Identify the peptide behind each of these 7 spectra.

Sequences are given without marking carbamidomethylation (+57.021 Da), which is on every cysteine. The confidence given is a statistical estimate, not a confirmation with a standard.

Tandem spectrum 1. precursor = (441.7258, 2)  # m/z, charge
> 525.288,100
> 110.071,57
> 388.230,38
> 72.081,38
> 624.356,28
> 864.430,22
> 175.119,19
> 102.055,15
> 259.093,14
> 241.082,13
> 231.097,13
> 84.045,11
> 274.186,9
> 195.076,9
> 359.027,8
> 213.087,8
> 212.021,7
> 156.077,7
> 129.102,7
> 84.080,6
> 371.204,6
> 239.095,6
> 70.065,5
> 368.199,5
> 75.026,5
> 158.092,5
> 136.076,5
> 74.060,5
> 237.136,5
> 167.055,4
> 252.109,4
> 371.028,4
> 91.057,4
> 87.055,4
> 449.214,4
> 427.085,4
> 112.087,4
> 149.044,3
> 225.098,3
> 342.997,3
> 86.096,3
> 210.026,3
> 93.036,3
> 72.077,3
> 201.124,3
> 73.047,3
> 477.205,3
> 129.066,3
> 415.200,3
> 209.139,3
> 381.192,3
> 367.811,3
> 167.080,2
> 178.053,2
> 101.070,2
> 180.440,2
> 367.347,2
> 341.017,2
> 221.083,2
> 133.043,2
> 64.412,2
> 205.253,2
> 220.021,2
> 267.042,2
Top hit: EEVHNVR, probability 99%
Mods: none
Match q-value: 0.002
What each peak is: 525.29 [y4]; 110.07 [immonium H]; 388.23 [y3]; 72.08 [immonium V]; 624.36 [y5]; 175.12 [y1]; 102.06 [a1]; 259.09 [b2]; 241.08 [b2-H2O]; 231.10 [a2]; 84.05 [immonium E-H2O]; 274.19 [y2]; 371.20 [y3-NH3]; 368.20 [y6-H2O++]; 158.09 [y1-NH3]; 237.14 [internal VH]; 252.11 [internal HN]; 87.06 [immonium N]; 112.09 [immonium R-NH3]; 477.21 [b4-H2O]; 209.14 [internal VH-CO]

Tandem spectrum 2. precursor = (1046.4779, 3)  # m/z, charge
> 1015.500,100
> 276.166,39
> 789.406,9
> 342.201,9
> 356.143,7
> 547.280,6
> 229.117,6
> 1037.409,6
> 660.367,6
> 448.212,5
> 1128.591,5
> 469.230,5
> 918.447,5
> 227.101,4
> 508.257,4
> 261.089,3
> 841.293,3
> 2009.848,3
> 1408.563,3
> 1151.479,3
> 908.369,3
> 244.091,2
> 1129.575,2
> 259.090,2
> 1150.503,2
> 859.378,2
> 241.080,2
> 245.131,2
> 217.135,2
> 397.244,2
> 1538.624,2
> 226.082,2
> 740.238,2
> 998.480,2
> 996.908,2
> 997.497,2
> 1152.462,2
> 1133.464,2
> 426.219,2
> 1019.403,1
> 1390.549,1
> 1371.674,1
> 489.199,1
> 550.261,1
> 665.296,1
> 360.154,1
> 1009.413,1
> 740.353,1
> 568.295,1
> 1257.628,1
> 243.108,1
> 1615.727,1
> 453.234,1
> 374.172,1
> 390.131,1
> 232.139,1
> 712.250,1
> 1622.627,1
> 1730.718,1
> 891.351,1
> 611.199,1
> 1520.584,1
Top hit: LDLMEEQNPVTHDDENEIPEEIVGDTR, probability 99%
Mods: none
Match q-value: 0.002
What each peak is: 1015.50 [y9]; 276.17 [y2]; 789.41 [y7]; 342.20 [b3]; 356.14 [internal PEE]; 547.28 [y5]; 229.12 [b2]; 660.37 [y6]; 448.21 [y4]; 1128.59 [y10]; 469.23 [internal EIPE]; 918.45 [y8]; 227.10 [internal PE]; 508.26 [y9++]; 261.09 [internal ME]; 2009.85 [b17]; 244.09 [internal EN]; 259.09 [internal EE]; 859.38 [b7]; 241.08 [internal EE-H2O]; 245.13 [internal LM]; 217.14 [internal LM-CO]; 226.08 [internal EN-H2O]; 998.48 [y9-NH3]; 996.91 [b17-NH3++]; 997.50 [y9-H2O]; 1371.67 [y12]; 489.20 [internal DLME]; 550.26 [internal PVTHD]; 568.30 [internal PEEIV]; 1257.63 [y11]; 243.11 [internal QN]; 1615.73 [y14]; 374.17 [internal LME]; 390.13 [internal MEE]

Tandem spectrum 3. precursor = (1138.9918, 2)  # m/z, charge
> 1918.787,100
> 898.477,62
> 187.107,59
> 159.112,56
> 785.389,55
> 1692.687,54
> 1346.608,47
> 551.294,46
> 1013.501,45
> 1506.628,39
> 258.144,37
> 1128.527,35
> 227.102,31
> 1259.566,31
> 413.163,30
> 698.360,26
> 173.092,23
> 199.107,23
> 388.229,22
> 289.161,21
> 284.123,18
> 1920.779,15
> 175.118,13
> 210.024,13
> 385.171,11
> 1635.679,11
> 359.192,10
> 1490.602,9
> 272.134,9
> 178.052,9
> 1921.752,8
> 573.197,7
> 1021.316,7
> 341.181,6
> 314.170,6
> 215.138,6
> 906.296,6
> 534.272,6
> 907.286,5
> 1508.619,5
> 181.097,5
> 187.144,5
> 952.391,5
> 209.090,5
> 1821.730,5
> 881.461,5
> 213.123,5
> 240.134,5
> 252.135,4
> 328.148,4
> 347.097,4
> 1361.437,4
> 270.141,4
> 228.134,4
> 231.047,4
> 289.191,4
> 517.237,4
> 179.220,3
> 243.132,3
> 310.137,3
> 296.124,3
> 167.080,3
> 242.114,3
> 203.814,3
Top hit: SVATPEGECSMDDLSFYVNR, probability 99%
Mods: only the fixed ones
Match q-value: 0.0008
What each peak is: 1918.79 [y16]; 898.48 [y7]; 187.11 [b2]; 159.11 [a2]; 785.39 [y6]; 1692.69 [y14]; 1346.61 [y11]; 551.29 [y4]; 1013.50 [y8]; 1506.63 [y12]; 258.14 [b3]; 1128.53 [y9]; 227.10 [internal PE]; 1259.57 [y10]; 413.16 [internal PEGE]; 698.36 [y5]; 173.09 [internal AT]; 199.11 [internal TP]; 388.23 [y3]; 289.16 [y2]; 284.12 [internal PEG]; 175.12 [y1]; 385.17 [internal TPEG]; 1635.68 [y13]; 359.19 [b4]; 272.13 [y2-NH3]; 573.20 [internal PEGEC]; 341.18 [b4-H2O]; 534.27 [y4-NH3]; 181.10 [internal TP-H2O]; 209.09 [internal PE-H2O]; 1821.73 [y15]; 240.13 [b3-H2O]; 252.14 [internal ATP-H2O]; 328.15 [internal TPE]; 270.14 [internal ATP]; 310.14 [internal TPE-H2O]

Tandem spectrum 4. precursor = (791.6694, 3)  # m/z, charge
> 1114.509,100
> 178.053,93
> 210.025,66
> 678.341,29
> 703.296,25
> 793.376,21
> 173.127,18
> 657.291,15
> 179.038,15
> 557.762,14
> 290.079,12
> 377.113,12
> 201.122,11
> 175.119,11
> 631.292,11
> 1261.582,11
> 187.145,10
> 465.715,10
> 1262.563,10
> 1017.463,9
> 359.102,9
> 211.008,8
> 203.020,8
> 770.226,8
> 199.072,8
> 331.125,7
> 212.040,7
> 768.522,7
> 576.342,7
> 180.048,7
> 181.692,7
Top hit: LSCESNEYEFPSHDMSWVR, probability 90%
Mods: only the fixed ones
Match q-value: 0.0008
What each peak is: 1114.51 [y9]; 678.34 [y5]; 793.38 [y6]; 173.13 [a2]; 557.76 [y9++]; 290.08 [internal CE]; 377.11 [internal SCE]; 201.12 [b2]; 175.12 [y1]; 631.29 [y10++]; 1261.58 [y10]; 465.72 [y7++]; 1017.46 [y8]; 359.10 [internal SCE-H2O]; 331.13 [internal ESN]

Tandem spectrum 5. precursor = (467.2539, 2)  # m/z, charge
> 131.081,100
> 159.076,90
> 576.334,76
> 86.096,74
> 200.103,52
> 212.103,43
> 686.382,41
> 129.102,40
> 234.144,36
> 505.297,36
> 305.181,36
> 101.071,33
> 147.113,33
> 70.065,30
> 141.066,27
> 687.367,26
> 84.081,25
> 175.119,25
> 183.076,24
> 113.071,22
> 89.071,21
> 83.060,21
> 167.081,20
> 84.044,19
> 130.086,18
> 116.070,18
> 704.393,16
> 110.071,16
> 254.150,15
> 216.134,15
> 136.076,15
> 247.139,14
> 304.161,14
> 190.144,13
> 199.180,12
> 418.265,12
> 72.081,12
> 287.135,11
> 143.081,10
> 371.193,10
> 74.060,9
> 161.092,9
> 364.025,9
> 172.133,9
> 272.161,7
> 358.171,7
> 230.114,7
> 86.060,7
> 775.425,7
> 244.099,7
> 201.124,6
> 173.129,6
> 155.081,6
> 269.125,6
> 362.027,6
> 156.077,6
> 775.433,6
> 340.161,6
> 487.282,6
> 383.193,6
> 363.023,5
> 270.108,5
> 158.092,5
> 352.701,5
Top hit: ASAQASLASK, probability 99%
Mods: none
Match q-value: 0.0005
What each peak is: 131.08 [a2]; 159.08 [b2]; 576.33 [y6]; 86.10 [immonium L/I]; 200.10 [internal AQ]; 212.10 [b3-H2O]; 686.38 [y7-H2O]; 129.10 [y1-H2O]; 234.14 [y2]; 505.30 [y5]; 305.18 [y3]; 101.07 [immonium Q]; 147.11 [y1]; 141.07 [b2-H2O]; 687.37 [y7-NH3]; 84.08 [immonium K-NH3]; 84.04 [immonium Q-NH3]; 130.09 [y1-NH3]; 704.39 [y7]; 254.15 [internal ASL-H2O]; 216.13 [y2-H2O]; 418.27 [y4]; 287.14 [internal SAQ]; 272.16 [internal ASL]; 358.17 [b4]; 230.11 [b3]; 201.12 [internal SL]; 173.13 [internal SL-CO]; 269.13 [internal SAQ-H2O]; 775.43 [y8]; 340.16 [b4-H2O]; 487.28 [y5-H2O]; 352.70 [y7++]

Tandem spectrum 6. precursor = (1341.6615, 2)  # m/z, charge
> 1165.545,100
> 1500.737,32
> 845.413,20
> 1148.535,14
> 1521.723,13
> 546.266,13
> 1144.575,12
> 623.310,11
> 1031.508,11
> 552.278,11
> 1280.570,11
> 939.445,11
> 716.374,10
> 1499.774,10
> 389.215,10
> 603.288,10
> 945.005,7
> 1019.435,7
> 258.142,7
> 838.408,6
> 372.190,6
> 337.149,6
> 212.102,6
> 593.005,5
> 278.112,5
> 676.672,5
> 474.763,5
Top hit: QTPVHGLEWIGAIDPETGGTAYNQK, probability 90%
Mods: none
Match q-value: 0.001
What each peak is: 1165.55 [y11]; 1500.74 [b14-NH3]; 845.41 [b8-NH3]; 1148.54 [y11-NH3]; 1521.72 [y15]; 546.27 [b5-NH3]; 1144.58 [b10-NH3]; 623.31 [y5]; 1031.51 [b9-NH3]; 552.28 [y4]; 1280.57 [y12]; 939.45 [y9]; 716.37 [b7-NH3]; 1499.77 [b14-H2O]; 389.22 [y3]; 603.29 [b6-NH3]; 258.14 [y2-NH3]; 838.41 [y8]; 372.19 [y3-NH3]; 212.10 [b2-H2O]; 278.11 [internal YN]

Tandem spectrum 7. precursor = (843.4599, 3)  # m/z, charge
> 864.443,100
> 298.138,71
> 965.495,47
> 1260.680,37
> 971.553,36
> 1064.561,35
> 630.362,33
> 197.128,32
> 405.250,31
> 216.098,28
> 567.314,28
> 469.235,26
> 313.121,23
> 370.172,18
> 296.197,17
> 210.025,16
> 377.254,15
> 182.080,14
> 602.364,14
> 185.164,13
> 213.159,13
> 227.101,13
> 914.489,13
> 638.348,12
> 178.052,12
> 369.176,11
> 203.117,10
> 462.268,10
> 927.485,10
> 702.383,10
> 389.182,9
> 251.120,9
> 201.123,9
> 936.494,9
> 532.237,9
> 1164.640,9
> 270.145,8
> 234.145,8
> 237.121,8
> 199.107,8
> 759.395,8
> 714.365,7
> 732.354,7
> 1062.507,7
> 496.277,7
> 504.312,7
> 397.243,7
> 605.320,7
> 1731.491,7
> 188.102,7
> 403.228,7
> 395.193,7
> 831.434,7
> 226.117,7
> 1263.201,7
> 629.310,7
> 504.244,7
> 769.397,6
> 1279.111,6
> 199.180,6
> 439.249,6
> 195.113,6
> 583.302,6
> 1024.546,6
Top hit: VLEPAGPPPIPAEPVVTPEAAYVSK, probability 90%
Mods: none
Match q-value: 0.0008
What each peak is: 864.44 [y8]; 298.14 [internal EPA]; 965.50 [y9]; 1260.68 [y12]; 971.55 [b10]; 1064.56 [y10]; 405.25 [internal PPPI]; 567.31 [b6]; 296.20 [internal PVV]; 185.16 [a2]; 213.16 [b2]; 638.35 [y6]; 369.18 [internal PEAA]; 532.24 [internal PEAAY]; 234.15 [y2]; 496.28 [y4]; 397.24 [internal PVVT]; 395.19 [internal PAEP]; 226.12 [internal PAG]; 439.25 [b4]

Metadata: Organism(s): Mus musculus. The study examines how loss of the IQ-motif protein IQCN causes sperm head defects and fertilization failure. Calmodulin was immunoprecipitated from testes of wild-type and Iqcn knockout mice (two per group) and co-precipitated proteins were quantified label-free by LC-MS to find calmodulin-binding proteins altered by IQCN loss. The sample was digested using trypsin. Spectra were acquired on Q Exactive HF. Fragments with a clear isotope pattern were recalculated as singly charged ions.